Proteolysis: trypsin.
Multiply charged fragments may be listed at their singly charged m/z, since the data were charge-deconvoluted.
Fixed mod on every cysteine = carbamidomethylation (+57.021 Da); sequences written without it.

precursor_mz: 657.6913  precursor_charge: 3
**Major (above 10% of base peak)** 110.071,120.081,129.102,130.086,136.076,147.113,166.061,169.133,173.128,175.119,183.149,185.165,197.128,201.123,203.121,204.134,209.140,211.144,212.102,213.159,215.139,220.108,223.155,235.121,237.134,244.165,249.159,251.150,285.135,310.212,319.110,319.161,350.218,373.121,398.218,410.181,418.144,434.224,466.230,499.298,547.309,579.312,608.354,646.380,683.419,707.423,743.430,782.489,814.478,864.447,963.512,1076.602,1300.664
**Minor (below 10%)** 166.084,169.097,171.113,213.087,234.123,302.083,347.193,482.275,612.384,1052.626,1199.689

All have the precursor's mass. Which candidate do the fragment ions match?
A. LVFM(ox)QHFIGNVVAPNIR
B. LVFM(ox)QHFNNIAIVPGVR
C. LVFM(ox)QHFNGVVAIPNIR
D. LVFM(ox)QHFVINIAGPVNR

C

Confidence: 0.99
Ion assignments:
- immonium F, 120.081
- immonium H, 110.071
- y4, 499.298
- a2, 185.165
- y1, 175.119
- y7, 782.489
- y6, 683.419
- b2, 213.159
- y5, 612.384
- y10, 1052.626
- y11, 1199.689
- y4-NH3, 482.275